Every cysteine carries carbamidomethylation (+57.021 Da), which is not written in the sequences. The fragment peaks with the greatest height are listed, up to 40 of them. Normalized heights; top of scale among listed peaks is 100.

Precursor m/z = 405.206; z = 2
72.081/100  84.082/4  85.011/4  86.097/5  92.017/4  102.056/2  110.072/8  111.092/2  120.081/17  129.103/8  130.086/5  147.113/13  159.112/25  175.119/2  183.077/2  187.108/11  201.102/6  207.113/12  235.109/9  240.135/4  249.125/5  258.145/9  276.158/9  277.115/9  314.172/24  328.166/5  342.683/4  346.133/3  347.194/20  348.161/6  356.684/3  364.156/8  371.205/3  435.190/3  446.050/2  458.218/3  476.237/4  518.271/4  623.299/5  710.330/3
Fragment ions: 147.113 [y1 +K] | 276.158 [y2 +E] | 347.194 [y3 +A] | 476.237 [y4 +E] | 623.299 [y5 +F] | 710.330 [y6 +S] | 187.108 [b2 +VS] | 129.103 [y1-H2O] | 130.086 [y1-NH3] | 258.145 [y2-H2O] | 458.218 [y4-H2O] | 159.112 [a2] | 207.113 [internal SF-CO] | 235.109 [internal SF] | 435.190 [internal SFEA] | 72.081 [imm. V] | 84.082 [imm. K-NH3] | 102.056 [imm. E] | 120.081 [imm. F]
Match: VSFEAEK (confidence 0.99)
Share of listed intensity explained: 70% | Bonds covered: 6 of 6 | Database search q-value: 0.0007 | From protein: Large ribosomal subunit protein uL1 (rplA, P66095) | Protein's organism: Streptococcus pneumoniae | Measured neutral mass: 808.397 Da

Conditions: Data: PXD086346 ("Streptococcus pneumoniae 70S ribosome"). Organism of origin: Streptococcus pneumoniae TIGR4. Experimental condition: strain: TIGR4; material: purified 70S ribosome; extract: in-gel trypsin digest, three gel slices. Protein digestion was performed with trypsin. Analysis was carried out on Q Exactive HF.